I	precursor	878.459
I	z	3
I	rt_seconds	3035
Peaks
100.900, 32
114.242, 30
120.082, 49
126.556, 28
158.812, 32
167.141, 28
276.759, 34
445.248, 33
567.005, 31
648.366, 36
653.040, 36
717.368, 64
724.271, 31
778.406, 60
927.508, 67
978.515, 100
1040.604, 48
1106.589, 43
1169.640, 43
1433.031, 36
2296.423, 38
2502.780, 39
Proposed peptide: GRINEFPLLETEQQSLMDMLLR (0.90)
Formula: C114H189N31O36S2; Bonds covered: 7 of 21
Labelled peaks: 778.406 = y6; 978.515 = y8; 1106.589 = y9; 717.368 = b6; 927.508 = b8; 1040.604 = b9; 1169.640 = b10; 120.082 = immonium F

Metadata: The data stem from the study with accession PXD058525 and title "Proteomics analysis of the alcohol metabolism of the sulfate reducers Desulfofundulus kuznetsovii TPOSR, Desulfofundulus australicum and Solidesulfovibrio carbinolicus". Sample details: material: cells; genotype: wild type; treatment: electron donor: ethanol; dose: 20 mM; medium: sulfate basal medium with cobalt and vitamin B12; time: mid-exponential phase. The protease used was trypsin. Data were collected with HCD fragmentation on Orbitrap Exploris 480.